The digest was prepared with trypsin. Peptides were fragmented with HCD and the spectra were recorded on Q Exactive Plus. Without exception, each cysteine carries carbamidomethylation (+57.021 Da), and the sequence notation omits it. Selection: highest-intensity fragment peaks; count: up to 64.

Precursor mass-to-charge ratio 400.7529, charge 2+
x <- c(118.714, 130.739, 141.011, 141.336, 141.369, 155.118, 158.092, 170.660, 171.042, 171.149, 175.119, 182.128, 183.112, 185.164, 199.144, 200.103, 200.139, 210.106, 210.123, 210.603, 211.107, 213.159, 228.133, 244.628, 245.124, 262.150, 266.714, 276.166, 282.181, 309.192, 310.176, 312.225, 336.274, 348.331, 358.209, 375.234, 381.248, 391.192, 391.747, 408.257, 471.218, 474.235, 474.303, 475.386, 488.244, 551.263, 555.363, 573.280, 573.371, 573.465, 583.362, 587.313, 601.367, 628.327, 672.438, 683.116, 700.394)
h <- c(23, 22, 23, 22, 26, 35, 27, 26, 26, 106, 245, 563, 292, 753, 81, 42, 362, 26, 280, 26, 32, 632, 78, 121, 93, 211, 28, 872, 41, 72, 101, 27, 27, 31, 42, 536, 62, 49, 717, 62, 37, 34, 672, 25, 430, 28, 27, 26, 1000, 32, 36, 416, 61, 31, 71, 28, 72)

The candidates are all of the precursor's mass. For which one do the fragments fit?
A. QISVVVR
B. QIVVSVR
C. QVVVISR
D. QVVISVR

Chosen: C (QVVVISR). Match counts for b and y ions: 2 for A, 2 for B, 7 for C and 5 for D.

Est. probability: 99%
Peak identities: y1-NH3 = 158.09, internal-VV-CO = 171.15, y1 = 175.12, internal-VV = 199.14, a2 = 200.14, b2-H2O = 210.12, b2-NH3 = 211.11, b2 = 228.13, y2-NH3 = 245.12, y2 = 262.15, b3-H2O = 309.19, b3-NH3 = 310.18, y3-NH3 = 358.21, y3 = 375.23, parent-H2O^2 = 391.75, b4-H2O = 408.26, y4 = 474.30, y5-H2O = 555.36, y5 = 573.37, y6 = 672.44
Likely co-fragmented peptide: VIVPDTR, charge 2, m/z 400.24; its peaks: b2 = 213.16, y2 = 276.17, b3 = 312.23, y3 = 391.19, y4 = 488.24, y5 = 587.31, y6 = 700.39